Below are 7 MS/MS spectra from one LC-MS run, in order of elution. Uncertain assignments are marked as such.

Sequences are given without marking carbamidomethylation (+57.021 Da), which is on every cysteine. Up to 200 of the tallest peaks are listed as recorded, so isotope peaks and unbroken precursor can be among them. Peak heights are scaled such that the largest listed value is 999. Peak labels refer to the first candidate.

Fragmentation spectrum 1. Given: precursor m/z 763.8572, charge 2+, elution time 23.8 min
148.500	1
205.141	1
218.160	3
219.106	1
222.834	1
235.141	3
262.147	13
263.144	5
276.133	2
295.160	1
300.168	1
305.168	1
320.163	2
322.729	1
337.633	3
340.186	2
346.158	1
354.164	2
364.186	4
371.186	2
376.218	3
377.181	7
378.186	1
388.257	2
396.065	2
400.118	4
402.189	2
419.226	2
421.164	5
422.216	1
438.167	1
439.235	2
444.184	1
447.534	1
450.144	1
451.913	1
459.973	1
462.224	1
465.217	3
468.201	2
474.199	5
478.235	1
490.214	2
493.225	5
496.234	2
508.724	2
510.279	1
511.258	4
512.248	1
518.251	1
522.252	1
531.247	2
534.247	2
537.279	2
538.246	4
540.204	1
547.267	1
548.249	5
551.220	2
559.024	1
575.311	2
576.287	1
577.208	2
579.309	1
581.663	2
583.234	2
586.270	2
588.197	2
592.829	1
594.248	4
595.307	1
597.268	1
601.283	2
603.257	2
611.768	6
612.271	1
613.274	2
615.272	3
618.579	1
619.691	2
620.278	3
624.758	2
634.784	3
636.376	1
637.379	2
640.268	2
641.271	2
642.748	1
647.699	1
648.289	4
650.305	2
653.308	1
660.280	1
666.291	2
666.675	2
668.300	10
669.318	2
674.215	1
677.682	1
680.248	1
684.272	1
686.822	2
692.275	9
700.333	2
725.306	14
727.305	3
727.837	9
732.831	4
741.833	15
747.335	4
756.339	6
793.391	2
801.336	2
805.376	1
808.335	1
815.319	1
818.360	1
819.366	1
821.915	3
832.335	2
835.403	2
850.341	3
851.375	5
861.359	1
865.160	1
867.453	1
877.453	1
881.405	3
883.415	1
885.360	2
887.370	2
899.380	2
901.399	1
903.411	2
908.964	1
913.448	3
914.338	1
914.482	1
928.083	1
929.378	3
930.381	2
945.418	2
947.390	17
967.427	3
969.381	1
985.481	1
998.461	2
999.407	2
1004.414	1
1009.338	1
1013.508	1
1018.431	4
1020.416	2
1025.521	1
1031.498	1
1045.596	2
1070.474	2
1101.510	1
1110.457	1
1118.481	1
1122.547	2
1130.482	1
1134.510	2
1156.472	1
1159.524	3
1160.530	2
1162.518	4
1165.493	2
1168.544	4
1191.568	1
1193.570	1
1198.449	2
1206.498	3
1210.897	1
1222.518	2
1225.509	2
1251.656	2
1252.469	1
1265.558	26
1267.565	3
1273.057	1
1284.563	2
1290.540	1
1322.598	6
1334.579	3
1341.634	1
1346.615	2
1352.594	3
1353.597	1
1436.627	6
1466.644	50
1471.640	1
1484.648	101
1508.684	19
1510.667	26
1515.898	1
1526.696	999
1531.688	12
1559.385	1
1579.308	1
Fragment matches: no ion series assigned
Putative IDs: no peptide assigned

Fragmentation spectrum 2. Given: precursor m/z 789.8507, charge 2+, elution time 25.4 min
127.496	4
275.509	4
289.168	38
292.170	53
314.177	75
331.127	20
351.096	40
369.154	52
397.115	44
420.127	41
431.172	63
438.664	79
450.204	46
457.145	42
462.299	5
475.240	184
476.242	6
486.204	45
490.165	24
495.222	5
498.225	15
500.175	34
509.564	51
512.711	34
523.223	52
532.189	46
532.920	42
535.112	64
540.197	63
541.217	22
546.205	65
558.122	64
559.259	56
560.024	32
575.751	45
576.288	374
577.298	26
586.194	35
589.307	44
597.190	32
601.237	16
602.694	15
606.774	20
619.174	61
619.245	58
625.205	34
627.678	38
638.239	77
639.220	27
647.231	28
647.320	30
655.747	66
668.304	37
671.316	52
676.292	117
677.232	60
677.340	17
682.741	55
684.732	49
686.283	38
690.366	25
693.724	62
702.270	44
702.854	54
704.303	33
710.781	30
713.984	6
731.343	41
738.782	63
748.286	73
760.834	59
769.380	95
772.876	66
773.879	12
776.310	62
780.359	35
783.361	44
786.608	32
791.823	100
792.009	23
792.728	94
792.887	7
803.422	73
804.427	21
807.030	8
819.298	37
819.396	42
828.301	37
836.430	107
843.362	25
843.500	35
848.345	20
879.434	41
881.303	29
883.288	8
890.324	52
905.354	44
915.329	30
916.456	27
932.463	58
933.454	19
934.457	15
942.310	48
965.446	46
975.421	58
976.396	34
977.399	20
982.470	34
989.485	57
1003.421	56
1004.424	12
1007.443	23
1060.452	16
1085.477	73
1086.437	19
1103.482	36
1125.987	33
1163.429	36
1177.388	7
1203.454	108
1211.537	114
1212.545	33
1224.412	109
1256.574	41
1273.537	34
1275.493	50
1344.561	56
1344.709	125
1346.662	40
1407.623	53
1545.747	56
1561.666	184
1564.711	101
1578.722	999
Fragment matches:
* 289.168 = y2
* 475.240 = y3
* 576.288 = y4
* 803.422 = y6
* 932.463 = y7
* 989.485 = y8
* 647.231 = b7
* 890.324 = b9
* 1003.421 = b10
* 559.259 = y4-NH3
* 1086.437 = b11-H2O
* 1273.537 = b12-NH3
* 619.245 = a7
* 975.421 = a10
* 476.242 = y3 isotope
* 804.427 = y6 isotope
* 1004.424 = b10 isotope
Putative IDs: {"AYN[-17.0265]NSGGENITWNR": 0.20, "AYNN[-17.0265]SGGENITWNR": 0.20}
The doubt is over which residue is modified.

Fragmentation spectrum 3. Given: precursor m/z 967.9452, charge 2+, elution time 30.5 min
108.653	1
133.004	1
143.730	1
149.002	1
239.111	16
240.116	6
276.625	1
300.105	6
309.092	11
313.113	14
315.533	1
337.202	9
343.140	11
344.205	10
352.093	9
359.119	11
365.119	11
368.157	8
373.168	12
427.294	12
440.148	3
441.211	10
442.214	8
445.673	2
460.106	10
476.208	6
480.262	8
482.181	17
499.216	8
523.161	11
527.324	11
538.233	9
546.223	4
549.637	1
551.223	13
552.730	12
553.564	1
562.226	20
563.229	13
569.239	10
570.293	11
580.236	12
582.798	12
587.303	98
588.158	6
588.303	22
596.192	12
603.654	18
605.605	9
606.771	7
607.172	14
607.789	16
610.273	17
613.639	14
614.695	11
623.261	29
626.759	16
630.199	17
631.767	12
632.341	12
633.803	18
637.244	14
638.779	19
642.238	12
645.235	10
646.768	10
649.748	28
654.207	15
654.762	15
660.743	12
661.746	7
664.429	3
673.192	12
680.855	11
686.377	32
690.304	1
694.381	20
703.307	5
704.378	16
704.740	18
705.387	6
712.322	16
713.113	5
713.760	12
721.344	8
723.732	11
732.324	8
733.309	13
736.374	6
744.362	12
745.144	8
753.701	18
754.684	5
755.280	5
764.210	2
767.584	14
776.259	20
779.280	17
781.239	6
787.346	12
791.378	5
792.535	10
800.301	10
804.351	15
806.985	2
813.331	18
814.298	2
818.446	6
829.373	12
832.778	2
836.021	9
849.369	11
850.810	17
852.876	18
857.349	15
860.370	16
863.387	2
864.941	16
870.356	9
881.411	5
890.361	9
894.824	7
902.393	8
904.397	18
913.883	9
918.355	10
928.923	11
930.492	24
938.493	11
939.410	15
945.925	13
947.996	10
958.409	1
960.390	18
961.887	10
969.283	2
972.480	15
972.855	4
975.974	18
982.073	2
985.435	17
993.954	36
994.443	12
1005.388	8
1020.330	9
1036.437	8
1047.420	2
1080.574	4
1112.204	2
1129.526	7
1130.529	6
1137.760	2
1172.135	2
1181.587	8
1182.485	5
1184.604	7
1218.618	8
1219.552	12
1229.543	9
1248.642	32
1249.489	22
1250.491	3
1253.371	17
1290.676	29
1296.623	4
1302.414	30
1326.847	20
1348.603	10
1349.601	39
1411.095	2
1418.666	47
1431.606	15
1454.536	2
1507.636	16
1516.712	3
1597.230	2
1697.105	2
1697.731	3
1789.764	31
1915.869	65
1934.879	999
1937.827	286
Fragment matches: no ion series assigned
Putative IDs: no confident match

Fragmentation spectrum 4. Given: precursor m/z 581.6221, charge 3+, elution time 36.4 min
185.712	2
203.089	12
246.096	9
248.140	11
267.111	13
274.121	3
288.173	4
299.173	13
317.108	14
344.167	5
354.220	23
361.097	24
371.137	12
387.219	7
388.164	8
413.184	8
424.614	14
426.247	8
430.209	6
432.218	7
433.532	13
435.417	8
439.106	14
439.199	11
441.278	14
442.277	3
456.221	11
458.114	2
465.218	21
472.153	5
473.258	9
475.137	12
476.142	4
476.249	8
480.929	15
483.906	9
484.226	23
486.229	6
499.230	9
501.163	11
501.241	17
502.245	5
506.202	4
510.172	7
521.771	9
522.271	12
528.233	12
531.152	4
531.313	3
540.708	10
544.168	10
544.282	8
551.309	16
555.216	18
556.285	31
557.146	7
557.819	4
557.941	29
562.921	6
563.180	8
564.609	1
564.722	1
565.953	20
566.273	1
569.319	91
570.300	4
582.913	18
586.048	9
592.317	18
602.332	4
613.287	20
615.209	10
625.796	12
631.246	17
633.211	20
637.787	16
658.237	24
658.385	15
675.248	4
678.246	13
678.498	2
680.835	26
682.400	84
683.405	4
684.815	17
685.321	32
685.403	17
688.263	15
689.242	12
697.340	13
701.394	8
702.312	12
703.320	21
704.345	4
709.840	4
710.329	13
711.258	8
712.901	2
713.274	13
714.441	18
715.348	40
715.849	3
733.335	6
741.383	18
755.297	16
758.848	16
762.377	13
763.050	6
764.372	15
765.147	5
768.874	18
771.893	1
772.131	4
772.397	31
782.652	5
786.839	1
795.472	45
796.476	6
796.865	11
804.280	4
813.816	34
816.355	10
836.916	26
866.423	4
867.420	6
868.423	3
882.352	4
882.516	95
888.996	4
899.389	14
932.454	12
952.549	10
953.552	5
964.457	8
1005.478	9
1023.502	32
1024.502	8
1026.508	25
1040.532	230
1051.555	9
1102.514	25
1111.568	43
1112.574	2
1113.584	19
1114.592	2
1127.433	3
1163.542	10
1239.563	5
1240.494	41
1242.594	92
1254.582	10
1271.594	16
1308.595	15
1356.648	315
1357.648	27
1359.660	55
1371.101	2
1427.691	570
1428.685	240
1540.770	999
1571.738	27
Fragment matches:
* 1040.532 = y8
* 1111.568 = y9
* 556.285 = y9++
* 1242.594 = y10
* 1356.648 = y11
* 1427.691 = y12
* 1540.770 = y13
* 557.941 = y14+++
* 501.241 = b5
* 703.320 = b7
* 1023.502 = y8-NH3
* 613.287 = y10-NH3++
* 762.377 = y13-NH3++
* 484.226 = b5-NH3
* 685.321 = b7-H2O
* 288.173 = a3
* 299.173 = int. LAN
* 388.164 = int. ANMA
* 430.209 = int. MLAN
* 502.245 = b5 isotope
* 1024.502 = y8-NH3 isotope
* 1112.574 = y9 isotope
* 1357.648 = y11 isotope
* 1428.685 = y12 isotope
Putative IDs: {"AMLANMACS[-18.0106]LIEH[+15.9949]KR": 0.80}

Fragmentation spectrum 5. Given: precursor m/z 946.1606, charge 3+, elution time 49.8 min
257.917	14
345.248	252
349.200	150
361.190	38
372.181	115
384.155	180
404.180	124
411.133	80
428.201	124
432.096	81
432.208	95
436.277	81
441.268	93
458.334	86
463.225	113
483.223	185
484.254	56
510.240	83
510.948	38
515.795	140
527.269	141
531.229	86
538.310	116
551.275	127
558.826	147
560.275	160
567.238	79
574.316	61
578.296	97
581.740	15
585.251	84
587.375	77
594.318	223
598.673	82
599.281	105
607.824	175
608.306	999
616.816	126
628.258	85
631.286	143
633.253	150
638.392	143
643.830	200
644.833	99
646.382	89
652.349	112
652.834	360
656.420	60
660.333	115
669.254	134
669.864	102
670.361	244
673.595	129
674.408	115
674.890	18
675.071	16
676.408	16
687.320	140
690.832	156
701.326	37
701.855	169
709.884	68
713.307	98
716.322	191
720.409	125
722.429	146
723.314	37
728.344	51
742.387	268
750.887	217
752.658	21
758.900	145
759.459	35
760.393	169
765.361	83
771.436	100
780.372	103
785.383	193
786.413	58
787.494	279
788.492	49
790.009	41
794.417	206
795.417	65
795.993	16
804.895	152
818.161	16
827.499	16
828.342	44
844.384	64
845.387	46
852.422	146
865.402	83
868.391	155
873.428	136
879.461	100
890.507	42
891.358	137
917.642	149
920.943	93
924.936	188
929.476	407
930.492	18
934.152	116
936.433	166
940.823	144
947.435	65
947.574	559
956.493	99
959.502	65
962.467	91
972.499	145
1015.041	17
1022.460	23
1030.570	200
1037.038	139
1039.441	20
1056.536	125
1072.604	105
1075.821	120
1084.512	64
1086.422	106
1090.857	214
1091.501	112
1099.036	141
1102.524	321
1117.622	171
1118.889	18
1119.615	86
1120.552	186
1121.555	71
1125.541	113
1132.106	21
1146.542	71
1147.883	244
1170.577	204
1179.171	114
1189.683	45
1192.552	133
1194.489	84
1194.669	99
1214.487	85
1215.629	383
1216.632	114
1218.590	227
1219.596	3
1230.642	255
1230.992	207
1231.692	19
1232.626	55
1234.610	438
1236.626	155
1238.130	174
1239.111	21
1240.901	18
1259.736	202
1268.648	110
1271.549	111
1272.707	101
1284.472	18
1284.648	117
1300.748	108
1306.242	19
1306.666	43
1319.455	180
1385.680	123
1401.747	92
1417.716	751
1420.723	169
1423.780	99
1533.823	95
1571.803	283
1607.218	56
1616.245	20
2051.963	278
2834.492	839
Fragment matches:
* 345.248 = y3
* 458.334 = y4
* 587.375 = y5
* 674.408 = y6
* 787.494 = y7
* 1030.570 = y9
* 515.795 = y9++
* 1117.622 = y10
* 616.816 = y11++
* 660.333 = y12++
* 1420.723 = y13
* 1533.823 = y14
* 1232.626 = b13
* 1215.629 = y11-NH3
* 607.824 = y11-H2O++
* 608.306 = y11-NH3++
* 701.855 = y13-H2O++
* 758.900 = y14-NH3++
* 794.417 = y15-NH3++
* 929.476 = y18-H2O++
* 1236.626 = y25-NH3++
* 844.384 = b9-H2O
* 1102.524 = b12-NH3
* 441.268 = int. EIVV
* 788.492 = y7 isotope
* 845.387 = b9-H2O isotope
* 1216.632 = y11-NH3 isotope
Putative IDs: {"FTVNGGTANVGTIALTSN[+0.9840]SNELSEIVVK": 0.50, "FTVN[+0.9840]GGTANVGTIALTSNSNELSEIVVK": 0.30}
The doubt is over which residue is modified.

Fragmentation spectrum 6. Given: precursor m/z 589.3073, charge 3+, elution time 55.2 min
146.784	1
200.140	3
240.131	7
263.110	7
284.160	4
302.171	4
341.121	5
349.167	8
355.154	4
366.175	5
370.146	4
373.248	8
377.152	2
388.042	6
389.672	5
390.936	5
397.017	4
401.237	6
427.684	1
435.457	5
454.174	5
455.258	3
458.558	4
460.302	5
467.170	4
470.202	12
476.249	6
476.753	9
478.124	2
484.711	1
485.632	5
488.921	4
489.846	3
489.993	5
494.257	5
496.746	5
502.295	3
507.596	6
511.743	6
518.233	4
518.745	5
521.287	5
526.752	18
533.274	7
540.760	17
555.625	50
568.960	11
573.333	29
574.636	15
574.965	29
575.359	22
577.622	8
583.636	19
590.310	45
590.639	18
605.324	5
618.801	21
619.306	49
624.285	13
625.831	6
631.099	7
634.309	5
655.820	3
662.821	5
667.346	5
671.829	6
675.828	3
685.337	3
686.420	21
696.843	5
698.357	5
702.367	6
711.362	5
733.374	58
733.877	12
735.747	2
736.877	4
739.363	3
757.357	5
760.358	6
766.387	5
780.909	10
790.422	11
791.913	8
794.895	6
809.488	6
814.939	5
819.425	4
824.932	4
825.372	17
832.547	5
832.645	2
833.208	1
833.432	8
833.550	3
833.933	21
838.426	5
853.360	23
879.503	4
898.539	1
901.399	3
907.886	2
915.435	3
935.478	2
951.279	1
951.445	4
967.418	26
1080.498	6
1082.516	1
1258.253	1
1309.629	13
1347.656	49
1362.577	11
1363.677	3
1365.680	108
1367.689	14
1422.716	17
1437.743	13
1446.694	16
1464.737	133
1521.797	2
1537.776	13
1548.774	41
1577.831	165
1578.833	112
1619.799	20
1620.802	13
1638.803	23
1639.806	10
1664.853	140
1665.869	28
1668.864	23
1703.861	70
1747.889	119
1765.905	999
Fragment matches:
* 573.333 = y5
* 686.420 = y6
* 1365.680 = y12
* 1464.737 = y13
* 488.921 = y13+++
* 1577.831 = y14
* 1664.853 = y15
* 555.625 = y15+++
* 302.171 = b3
* 401.237 = b4
* 853.360 = b8
* 967.418 = b9
* 1080.498 = b10
* 1548.774 = b14
* 1619.799 = b15
* 200.140 = y2-H2O
* 1347.656 = y12-H2O
* 780.909 = y14-NH3++
* 284.160 = b3-H2O
* 825.372 = a8
* 583.636 = p-NH3+++
* 1765.905 = p
* 455.258 = int. NILN
* 1578.833 = y14 isotope
* 1620.802 = b15 isotope
* 1665.869 = y15 isotope
Putative IDs: {"TSLVEGVENILNLQAK with a potassium ion in place of a proton (+37.956 Da); the site is not settled": 0.90}

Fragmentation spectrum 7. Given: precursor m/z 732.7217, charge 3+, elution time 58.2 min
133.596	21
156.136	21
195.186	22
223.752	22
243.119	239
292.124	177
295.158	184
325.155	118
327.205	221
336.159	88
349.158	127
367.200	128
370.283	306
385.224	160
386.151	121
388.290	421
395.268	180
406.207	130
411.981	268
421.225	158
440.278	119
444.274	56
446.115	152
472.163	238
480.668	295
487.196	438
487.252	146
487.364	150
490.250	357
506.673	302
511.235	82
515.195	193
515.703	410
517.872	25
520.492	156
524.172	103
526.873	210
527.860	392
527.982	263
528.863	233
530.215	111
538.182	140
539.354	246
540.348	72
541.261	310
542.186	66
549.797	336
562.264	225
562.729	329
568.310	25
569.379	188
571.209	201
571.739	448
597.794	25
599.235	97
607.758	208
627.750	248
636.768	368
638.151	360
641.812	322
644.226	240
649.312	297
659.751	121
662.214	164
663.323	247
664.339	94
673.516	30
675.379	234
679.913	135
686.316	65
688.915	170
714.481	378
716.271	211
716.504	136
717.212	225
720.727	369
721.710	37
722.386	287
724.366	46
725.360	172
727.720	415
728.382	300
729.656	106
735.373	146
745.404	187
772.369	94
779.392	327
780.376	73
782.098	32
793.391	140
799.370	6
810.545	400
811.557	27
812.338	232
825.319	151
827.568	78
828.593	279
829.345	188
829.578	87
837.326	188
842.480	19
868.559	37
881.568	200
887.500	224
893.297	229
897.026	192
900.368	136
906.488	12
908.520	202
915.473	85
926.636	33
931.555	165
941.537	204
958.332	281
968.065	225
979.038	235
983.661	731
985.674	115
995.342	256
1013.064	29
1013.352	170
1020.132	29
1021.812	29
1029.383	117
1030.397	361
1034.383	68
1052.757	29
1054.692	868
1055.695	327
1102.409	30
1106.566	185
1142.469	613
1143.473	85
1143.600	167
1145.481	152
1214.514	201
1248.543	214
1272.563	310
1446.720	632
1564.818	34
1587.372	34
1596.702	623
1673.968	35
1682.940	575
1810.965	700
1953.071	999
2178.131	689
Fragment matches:
* 388.290 = y3
* 487.364 = y4
* 714.481 = y6
* 827.568 = y7
* 926.636 = y8
* 983.661 = y9
* 1054.692 = y10
* 527.860 = y10++
* 1682.940 = y16
* 1810.965 = y17
* 941.537 = y18++
* 1953.071 = y19
* 675.379 = y20+++
* 958.332 = b10
* 1029.383 = b11
* 1142.469 = b12
* 1596.702 = b17
* 370.283 = y3-H2O
* 810.545 = y7-NH3
* 679.913 = y13-NH3++
* 1055.695 = y10 isotope
* 1143.473 = b12 isotope
Putative IDs: {"DGAAAQYGSDAIAGVINIVLKK with a sodium ion in place of a proton (+21.982 Da); the site is not settled": 0.40}

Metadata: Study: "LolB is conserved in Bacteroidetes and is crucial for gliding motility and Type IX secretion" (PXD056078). Origin (species): Flavobacterium johnsoniae. The peptides come from proteins digested with trypsin. Recorded on timsTOF Pro.